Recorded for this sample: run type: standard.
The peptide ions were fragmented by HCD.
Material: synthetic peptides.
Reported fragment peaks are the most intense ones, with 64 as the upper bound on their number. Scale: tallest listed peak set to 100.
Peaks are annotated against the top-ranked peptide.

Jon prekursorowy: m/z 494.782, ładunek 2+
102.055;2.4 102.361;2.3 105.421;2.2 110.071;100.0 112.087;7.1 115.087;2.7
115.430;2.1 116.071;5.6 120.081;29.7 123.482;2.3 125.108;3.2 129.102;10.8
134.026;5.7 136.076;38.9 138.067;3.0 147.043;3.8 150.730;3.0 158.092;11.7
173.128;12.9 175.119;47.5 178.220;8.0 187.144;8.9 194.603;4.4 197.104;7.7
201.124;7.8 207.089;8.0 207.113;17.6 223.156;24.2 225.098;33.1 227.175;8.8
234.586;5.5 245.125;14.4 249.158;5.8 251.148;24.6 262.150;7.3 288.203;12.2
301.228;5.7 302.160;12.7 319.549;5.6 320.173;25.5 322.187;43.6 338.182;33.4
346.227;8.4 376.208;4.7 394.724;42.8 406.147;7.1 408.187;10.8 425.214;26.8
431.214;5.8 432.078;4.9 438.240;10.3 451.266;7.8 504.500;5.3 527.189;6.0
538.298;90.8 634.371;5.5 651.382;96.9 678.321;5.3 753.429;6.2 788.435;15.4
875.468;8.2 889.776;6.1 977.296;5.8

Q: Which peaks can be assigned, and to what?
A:
175.119	y1 +R
262.150	y2 +S
425.214	y3 +Y
538.298	y4 +L
651.382	y5 +L
788.435	y6 +H
394.724	y6(2+)
875.468	y7 +S
438.240	y7(2+)
201.124	b2 +LS
338.182	b3 +H
451.266	b4 +L
158.092	y1-17
245.125	y2-17
408.187	y3-17
320.173	b3-18
173.128	a2
197.104	internal SH-28
207.089	internal SH-18
223.156	internal HL-28
225.098	internal SH
227.175	internal LL
251.148	internal HL
110.071	imm. H
112.087	imm. R-17
136.076	imm. Y

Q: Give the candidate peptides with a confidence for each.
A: LSHLLYSR
Match probability: 99%

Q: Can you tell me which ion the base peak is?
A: The m/z 110.071 peak is imm. H, meaning the immonium ion of histidine.

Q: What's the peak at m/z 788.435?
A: Ion y6 is the peak at m/z 788.435: the last 6 residues (HLLYSR), charge 1+.

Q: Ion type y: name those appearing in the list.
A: y1, y2, y3, y4, y5, y6 and y7.

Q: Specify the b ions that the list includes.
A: b2, b3 and b4.